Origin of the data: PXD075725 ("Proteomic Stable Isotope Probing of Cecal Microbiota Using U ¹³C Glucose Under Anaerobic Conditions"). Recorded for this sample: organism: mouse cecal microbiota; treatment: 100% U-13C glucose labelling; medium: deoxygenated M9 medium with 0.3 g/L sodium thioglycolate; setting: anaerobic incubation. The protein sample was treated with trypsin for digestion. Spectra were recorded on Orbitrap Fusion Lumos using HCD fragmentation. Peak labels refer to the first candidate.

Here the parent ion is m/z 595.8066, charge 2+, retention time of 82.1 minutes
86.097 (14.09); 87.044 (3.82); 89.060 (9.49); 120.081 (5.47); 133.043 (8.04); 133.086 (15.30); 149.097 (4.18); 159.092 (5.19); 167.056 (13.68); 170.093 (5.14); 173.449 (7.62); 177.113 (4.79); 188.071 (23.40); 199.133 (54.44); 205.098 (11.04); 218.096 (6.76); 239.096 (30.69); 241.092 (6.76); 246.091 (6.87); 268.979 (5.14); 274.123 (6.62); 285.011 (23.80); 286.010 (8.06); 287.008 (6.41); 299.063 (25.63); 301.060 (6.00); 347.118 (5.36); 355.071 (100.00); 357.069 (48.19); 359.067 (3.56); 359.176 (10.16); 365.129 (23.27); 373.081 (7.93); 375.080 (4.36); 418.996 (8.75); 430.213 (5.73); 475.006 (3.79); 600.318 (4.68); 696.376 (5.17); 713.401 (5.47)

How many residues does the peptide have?
10 residues long.

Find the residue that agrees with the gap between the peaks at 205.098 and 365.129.
The separation is 160.031, consistent with cysteine (C) with carbamidomethylation at residue mass 160.031.

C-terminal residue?
The residue is tryptophan (W).

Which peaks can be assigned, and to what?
{"imm(L/I)": 86.097, "imm(C(cam))": 133.043, "imm(W)": 159.092, "y1": 205.098, "a2": 218.096, "b2": 246.091, "y2-H2O": 347.118, "b3": 359.176, "y2": 365.129, "b4": 430.213, "b6": 600.318, "b7-NH3": 696.376, "b7": 713.401}

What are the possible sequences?
NMLALGLLC(+57.02)W
Conf.: near certain
Alternative assignments: none close

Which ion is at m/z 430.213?
The peak at m/z 430.213 is b4: the first 4 residues (NMLA), charge 1+.

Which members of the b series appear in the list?
b2, b3, b4, b6 and b7.

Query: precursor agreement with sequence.
The mass error is -0.1 ppm, as the calculated m/z is 595.8067.